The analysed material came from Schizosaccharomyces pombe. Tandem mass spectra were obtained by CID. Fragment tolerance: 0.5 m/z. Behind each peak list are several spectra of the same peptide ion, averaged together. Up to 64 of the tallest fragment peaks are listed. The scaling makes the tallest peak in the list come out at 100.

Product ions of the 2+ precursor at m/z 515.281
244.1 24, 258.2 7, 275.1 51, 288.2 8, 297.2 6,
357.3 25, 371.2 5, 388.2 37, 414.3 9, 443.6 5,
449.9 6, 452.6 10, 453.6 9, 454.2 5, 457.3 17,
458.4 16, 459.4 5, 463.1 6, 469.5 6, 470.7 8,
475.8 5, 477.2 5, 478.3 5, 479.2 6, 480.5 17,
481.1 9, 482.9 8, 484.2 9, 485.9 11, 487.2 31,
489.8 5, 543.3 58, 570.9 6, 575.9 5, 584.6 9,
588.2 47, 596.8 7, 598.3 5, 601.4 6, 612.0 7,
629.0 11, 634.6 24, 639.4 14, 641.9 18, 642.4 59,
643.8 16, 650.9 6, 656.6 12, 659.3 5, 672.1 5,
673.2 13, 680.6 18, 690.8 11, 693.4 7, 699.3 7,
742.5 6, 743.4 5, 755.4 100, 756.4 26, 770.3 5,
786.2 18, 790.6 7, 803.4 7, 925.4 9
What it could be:
  NC[Carbamidomethyl]LVWLPK (confident)
Formula: C48H76N12O11S; Calculated monoisotopic mass: 1028.5477 Da; Backbone bonds with an ion: 5 of 7; Source protein: Choline kinase (SPAC13G7.12c, Q10276); Protein positions: 183-190; Organism: Schizosaccharomyces pombe
Explained peaks: 244.1 -> y2, 258.2 -> b2-17, 275.1 -> b2, 357.3 -> y3, 371.2 -> b3-17, 388.2 -> b3, 487.2 -> b4, 543.3 -> y4, 642.4 -> y5, 673.2 -> b5, 755.4 -> y6, 756.4 -> y6 M+1, 786.2 -> b6